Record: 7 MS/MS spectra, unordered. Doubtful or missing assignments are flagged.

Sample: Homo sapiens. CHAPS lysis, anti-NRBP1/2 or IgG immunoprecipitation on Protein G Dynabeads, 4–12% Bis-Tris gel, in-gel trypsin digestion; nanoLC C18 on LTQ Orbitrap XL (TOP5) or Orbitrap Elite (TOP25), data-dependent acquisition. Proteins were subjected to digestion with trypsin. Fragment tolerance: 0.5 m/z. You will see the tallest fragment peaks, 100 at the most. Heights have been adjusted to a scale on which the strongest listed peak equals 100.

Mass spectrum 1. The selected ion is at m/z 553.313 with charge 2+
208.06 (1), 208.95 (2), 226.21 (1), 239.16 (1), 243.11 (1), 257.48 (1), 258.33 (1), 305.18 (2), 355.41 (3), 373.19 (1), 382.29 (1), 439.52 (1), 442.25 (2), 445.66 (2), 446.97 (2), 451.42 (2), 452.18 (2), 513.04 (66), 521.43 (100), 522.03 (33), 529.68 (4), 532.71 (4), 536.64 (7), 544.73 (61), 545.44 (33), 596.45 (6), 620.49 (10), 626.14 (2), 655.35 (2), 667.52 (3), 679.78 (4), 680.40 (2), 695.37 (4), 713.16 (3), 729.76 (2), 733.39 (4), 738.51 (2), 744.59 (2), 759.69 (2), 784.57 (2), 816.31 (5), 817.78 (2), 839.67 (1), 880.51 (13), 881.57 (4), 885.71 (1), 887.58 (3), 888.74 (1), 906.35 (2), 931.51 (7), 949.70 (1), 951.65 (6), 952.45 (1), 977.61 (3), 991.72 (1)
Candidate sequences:
1. [Delta:H(2)C(2)]-KAFLNAIM[Oxidation]R (confidence 85%)
Calculated monoisotopic mass: 1104.6114 Da
Share of listed intensity explained: 25%
Bonds covered: 6 of 8
Peak assignments: 620.49 = y5+; 733.39 = y6+; 880.51 = y7+; 951.65 = y8+; 784.57 = b7+; 931.51 = b8+; 355.41 = b3-H2O+; 544.73 = p-H2O++; 881.57 = y7+ 13C

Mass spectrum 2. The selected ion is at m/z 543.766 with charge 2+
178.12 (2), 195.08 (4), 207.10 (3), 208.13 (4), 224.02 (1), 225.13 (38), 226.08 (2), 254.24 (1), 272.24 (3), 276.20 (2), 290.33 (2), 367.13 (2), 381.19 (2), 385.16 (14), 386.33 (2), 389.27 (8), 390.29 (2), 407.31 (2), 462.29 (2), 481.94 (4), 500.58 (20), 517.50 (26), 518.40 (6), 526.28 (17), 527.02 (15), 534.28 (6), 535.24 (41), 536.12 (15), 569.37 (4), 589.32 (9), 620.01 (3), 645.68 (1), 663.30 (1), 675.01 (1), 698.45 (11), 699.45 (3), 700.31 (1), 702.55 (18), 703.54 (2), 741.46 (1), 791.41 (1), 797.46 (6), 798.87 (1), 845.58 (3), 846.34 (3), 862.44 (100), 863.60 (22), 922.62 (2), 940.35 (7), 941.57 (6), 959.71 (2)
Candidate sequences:
1. SHC[Carbamidomethyl]IAEVE[Methyl]K (confidence 90%)
Chemical formula: C45H75N13O16S
Calculated monoisotopic mass: 1085.5175 Da
Share of listed intensity explained: 62%
Bonds covered: 8 of 8
Peak assignments: 290.33 = y2+; 389.27 = y3+; 589.32 = y5+; 702.55 = y6+; 862.44 = y7+; 500.58 = y8++; 225.13 = b2+; 385.16 = b3+; 569.37 = b5+; 698.45 = b6+; 797.46 = b7+; 940.35 = b8+; 272.24 = y2-H2O+; 845.58 = y7-NH3+; 207.10 = b2-H2O+; 208.13 = b2-NH3+; 386.33 = b3+ 13C; 390.29 = y3+ 13C; 699.45 = b6+ 13C; 703.54 = y6+ 13C; 863.60 = y7+ 13C

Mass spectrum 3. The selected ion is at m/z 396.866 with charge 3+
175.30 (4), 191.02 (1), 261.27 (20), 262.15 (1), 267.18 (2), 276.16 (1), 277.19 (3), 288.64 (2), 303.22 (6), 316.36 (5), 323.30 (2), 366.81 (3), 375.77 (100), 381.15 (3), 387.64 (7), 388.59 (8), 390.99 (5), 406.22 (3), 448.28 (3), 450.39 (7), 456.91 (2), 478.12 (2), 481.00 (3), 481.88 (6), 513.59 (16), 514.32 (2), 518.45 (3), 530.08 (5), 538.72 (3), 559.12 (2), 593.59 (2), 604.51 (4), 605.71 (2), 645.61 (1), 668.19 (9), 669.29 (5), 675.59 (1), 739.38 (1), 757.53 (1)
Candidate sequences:
1. [Delta:H(2)C(2)]-HLEM[Oxidation]DAFKR (confidence 85%)
Calculated monoisotopic mass: 1187.5757 Da
Share of listed intensity explained: 29%
Bonds covered: 7 of 8
Peak assignments: 175.30 = y1+; 303.22 = y2+; 450.39 = y3+; 261.27 = y4++; 456.91 = y7++; 513.59 = y8++; 406.22 = b3+; 668.19 = b5+; 739.38 = b6+; 669.29 = b5+ 13C

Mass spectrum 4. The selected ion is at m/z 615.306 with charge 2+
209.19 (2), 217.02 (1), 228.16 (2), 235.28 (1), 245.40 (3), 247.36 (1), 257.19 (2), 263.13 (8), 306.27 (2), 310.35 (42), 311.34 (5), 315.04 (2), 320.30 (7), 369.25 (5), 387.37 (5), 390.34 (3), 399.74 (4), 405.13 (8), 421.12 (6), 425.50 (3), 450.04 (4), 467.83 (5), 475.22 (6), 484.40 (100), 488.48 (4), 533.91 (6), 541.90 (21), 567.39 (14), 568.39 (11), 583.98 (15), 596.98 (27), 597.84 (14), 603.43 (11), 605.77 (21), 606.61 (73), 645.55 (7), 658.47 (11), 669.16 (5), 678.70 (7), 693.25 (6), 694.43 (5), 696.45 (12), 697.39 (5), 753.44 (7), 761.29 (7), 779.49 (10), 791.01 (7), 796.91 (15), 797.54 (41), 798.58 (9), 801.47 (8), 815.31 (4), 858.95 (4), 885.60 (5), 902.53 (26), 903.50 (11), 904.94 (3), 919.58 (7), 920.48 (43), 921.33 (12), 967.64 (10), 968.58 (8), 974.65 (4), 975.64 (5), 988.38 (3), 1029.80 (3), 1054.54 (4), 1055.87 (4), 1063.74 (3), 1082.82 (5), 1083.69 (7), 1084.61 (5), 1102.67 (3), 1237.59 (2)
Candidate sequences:
1. FN[Deamidated]GITEKEYK (confidence 99%)
Chemical formula: C56H84N12O19
Calculated monoisotopic mass: 1228.5976 Da
Share of listed intensity explained: 59%
Bonds covered: 8 of 9
Peak assignments: 310.35 = y2+; 567.39 = y4+; 696.45 = y5+; 797.54 = y6+; 967.64 = y8+; 484.40 = y8++; 541.90 = y9++; 263.13 = b2+; 320.30 = b3+; 920.48 = b8+; 1083.69 = b9+; 779.49 = y6-H2O+; 902.53 = b8-H2O+; 235.28 = a2+; 405.13 = a4+; 606.61 = p-H2O++; 697.39 = y5+ 13C; 798.58 = y6+ 13C; 921.33 = b8+ 13C; 968.58 = y8+ 13C; 1084.61 = b9+ 13C

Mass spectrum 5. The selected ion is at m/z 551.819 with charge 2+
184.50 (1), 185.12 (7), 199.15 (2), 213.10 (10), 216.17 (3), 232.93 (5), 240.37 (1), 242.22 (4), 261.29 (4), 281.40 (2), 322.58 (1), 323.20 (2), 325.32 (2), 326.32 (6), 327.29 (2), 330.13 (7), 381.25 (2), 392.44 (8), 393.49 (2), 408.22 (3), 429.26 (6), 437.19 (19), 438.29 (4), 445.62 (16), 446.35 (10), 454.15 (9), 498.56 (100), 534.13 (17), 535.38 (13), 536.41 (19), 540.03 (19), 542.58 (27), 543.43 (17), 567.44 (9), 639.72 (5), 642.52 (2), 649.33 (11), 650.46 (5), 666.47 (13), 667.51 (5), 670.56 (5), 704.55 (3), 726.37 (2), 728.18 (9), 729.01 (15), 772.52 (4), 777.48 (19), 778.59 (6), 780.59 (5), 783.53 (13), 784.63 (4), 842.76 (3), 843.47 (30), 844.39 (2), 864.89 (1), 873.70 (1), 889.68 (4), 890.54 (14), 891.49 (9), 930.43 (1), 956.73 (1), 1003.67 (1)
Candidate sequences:
1. [Delta:H(2)C(2)]-DALKM[Oxidation]KLNK (confidence 70%)
2. LVLQSVANMK (confidence 10%)
Peak assignments (top candidate): 649.33 = y5+; 777.48 = y6+; 890.54 = y7+; 213.10 = b2+; 454.15 = b4+; 437.19 = b4-NH3+; 185.12 = a2+; 438.29 = b4-NH3+ 13C; 650.46 = y5+ 13C; 778.59 = y6+ 13C; 891.49 = y7+ 13C

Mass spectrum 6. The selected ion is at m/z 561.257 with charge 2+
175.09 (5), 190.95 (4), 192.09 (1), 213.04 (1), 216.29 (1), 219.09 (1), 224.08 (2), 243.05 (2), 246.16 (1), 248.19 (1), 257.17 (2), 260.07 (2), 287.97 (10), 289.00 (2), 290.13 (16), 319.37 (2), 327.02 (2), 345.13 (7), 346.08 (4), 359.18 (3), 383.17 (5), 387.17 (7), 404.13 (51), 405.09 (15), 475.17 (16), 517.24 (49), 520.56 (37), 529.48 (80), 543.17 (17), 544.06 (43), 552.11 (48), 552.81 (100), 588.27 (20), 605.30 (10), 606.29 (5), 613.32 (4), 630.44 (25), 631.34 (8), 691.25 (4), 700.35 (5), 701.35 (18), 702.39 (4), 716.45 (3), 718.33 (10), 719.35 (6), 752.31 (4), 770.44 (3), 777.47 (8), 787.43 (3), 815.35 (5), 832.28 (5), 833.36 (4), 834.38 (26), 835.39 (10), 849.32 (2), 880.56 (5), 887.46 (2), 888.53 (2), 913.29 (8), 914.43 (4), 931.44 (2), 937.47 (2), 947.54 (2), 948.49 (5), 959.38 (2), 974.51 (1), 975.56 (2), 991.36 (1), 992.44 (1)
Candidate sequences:
1. [Acetyl]-MNGM[Oxidation]LLNDR (confidence 85%)
Chemical formula: C44H76N14O16S2
Calculated monoisotopic mass: 1120.5005 Da
Share of listed intensity explained: 52%
Bonds covered: 8 of 8
Peak assignments: 175.09 = y1+; 290.13 = y2+; 404.13 = y3+; 517.24 = y4+; 630.44 = y5+; 777.47 = y6+; 834.38 = y7+; 948.49 = y8+; 287.97 = b2+; 345.13 = b3+; 605.30 = b5+; 718.33 = b6+; 832.28 = b7+; 947.54 = b8+; 387.17 = y3-NH3+; 613.32 = y5-NH3+; 327.02 = b3-H2O+; 475.17 = b4-NH3+; 588.27 = b5-NH3+; 700.35 = b6-H2O+; 701.35 = b6-NH3+; 815.35 = b7-NH3+; 260.07 = a2+; 552.11 = p-H2O++; 405.09 = y3+ 13C; 606.29 = b5+ 13C; 631.34 = y5+ 13C; 702.39 = b6-NH3+ 13C; 835.39 = y7+ 13C

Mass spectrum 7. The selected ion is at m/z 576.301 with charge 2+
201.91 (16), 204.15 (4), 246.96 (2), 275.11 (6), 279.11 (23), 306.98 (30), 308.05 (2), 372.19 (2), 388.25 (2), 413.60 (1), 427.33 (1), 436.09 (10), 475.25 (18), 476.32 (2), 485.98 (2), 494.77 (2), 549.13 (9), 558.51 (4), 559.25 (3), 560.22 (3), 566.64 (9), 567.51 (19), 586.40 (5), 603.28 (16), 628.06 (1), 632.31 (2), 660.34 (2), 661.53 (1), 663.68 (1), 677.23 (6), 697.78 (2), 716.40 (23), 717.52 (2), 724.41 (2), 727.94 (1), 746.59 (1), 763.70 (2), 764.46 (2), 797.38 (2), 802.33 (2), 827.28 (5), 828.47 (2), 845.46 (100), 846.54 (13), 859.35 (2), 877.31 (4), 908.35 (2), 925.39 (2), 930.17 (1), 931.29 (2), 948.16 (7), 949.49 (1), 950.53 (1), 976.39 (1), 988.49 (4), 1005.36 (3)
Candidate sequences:
1. YE[Methyl]ELQSLAGK (confidence 90%)
Chemical formula: C51H82N12O18
Calculated monoisotopic mass: 1150.5870 Da
Share of listed intensity explained: 75%
Bonds covered: 9 of 9
Peak assignments: 204.15 = y2+; 275.11 = y3+; 388.25 = y4+; 475.25 = y5+; 603.28 = y6+; 716.40 = y7+; 845.46 = y8+; 494.77 = y9++; 306.98 = b2+; 436.09 = b3+; 549.13 = b4+; 677.23 = b5+; 764.46 = b6+; 877.31 = b7+; 1005.36 = b9+; 859.35 = b7-H2O+; 279.11 = a2+; 567.51 = p-H2O++; 476.32 = y5+ 13C; 717.52 = y7+ 13C; 846.54 = y8+ 13C